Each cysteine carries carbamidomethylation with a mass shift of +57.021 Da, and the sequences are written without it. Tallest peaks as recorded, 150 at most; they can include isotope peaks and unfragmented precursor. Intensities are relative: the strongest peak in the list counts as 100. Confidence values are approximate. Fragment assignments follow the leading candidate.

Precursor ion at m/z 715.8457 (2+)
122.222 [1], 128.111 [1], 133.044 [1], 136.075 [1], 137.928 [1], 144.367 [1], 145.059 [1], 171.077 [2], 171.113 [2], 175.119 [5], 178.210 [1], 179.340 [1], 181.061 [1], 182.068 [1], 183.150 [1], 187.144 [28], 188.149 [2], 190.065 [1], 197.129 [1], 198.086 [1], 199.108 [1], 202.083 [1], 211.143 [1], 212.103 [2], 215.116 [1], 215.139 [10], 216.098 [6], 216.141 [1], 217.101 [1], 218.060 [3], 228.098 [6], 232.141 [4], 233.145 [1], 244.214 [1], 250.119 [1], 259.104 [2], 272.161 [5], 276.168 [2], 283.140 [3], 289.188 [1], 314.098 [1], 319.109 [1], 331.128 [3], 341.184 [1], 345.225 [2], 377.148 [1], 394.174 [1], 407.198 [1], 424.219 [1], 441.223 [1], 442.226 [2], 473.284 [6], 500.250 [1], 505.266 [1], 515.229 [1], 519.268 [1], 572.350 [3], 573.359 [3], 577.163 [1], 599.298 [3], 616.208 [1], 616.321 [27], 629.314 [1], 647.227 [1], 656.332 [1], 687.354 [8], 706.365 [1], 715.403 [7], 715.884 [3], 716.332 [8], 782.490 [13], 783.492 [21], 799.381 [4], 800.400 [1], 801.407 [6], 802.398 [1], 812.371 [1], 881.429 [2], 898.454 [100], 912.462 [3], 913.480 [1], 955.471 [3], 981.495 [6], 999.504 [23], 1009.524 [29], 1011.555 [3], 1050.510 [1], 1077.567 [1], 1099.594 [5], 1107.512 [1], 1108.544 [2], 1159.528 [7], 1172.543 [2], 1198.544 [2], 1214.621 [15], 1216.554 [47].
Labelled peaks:
m/z 898.454: y8
m/z 1216.554: y11
m/z 187.144: a2
m/z 616.321: y5
m/z 999.504: y9
m/z 215.139: b2
m/z 687.354: y6
m/z 1159.528: y10
m/z 981.495: y9-H2O
m/z 801.407: y7
m/z 272.161: b3
m/z 175.119: y1
m/z 599.298: y5-NH3
m/z 218.060: GC internal
m/z 283.140: PNA internal
m/z 881.429: y8-NH3
m/z 276.168: y2
m/z 171.113: LG internal
m/z 212.103: PN internal
m/z 188.149: a2+i
m/z 1198.544: y11-H2O
m/z 500.250: y9²⁺
m/z 319.109: GCT internal
m/z 133.044: Imm-C(cam)
m/z 515.229: b5-H2O
m/z 519.268: y4
m/z 199.108: TP internal
m/z 190.065: GC-CO internal
m/z 216.141: b2+i
m/z 197.129: b2-H2O
Best hit: TLGCTPNAPGWTR (99%)
Modifications: only the fixed ones
Error: -0.3 ppm
Explained intensity: 61%

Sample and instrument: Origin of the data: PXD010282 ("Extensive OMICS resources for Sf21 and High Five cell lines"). Organisms in this study: Spodoptera frugiperda and Trichoplusia ni. Experimental condition: strain: High Five; material: cells; extract: tryptic peptides, high pH reversed-phase prefractionated; method: MaxQuant Andromeda peak list, HCD FTMS. The digestion used trypsin. The software merged each recognised isotope cluster into one peak at charge 1.